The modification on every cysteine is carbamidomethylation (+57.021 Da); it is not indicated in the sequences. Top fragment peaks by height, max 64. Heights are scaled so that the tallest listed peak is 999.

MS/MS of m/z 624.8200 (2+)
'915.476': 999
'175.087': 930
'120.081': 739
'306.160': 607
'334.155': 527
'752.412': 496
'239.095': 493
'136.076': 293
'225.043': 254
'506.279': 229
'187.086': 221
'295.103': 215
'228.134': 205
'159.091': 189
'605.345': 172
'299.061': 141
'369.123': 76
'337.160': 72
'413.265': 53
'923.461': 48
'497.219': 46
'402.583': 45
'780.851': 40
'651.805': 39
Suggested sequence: FWYFVSMLR
Estimated confidence: 0.90
Elemental formula: C63H85N13O12S | Bonds covered: 4 of 8 | Order taken from the database: F1-W2, S6-R9
Explained peaks:
120.081 Imm-F
136.076 Imm-Y
159.091 Imm-W
306.160 a2
334.155 b2
497.219 b3
506.279 y4
605.345 y5
752.412 y6
915.476 y7

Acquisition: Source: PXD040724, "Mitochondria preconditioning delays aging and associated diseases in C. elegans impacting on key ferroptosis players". Organism: Caenorhabditis elegans. Experimental condition: material: whole worms; extract: tryptic digest of worm lysate. Cleavage enzyme: trypsin. Recorded on Q Exactive.